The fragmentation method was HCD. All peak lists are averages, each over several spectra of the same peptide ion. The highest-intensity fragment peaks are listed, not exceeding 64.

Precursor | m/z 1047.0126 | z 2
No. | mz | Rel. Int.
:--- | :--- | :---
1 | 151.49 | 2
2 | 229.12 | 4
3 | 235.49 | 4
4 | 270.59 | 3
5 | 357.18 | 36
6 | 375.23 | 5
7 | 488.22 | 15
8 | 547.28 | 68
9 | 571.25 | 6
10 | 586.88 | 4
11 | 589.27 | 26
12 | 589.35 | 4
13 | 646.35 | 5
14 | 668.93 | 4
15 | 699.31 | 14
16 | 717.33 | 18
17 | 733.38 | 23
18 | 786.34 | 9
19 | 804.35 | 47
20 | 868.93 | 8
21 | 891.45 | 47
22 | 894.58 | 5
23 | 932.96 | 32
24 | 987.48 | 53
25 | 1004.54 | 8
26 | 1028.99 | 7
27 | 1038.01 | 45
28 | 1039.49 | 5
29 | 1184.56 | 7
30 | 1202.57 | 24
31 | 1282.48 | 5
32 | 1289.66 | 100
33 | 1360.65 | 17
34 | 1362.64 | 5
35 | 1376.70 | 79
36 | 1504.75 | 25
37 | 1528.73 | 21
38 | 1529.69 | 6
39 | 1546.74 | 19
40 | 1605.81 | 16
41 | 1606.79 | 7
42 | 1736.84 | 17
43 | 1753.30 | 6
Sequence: DIQMTQSPSTLSASVGDRVT
Confidence in the match: 0.99
Modified residues: none; Chemical formula: C85H145N25O34S; Monoisotopic mass: 2092.0106 Da; Share of listed intensity explained: 94%; Backbone bonds with an ion: 13 of 19; Residues whose order the peaks leave open: D1-I2, P8-T10, S12-A13, G16-D17, R18-V19
Fragment ions: b2 229.12, b3 357.18, y3 375.23, b4 488.22, y5 547.28, b5-H2O 571.25, b5 589.27, y6 646.35, b6-H2O 699.31, b6 717.33, y7 733.38, b7-H2O 786.34, b7 804.35, y17++ 868.93, y9 891.45, y18++ 932.96, b19++ 987.48, y10 1004.54, p-H2O++ 1038.01, b11-H2O 1184.56, b11 1202.57, y13 1289.66, b13 1360.65, y14 1376.70, y15 1504.75, b15-H2O 1528.73, b15-NH3 1529.69, b15 1546.74, y16 1605.81, y16 13C 1606.79, y17 1736.84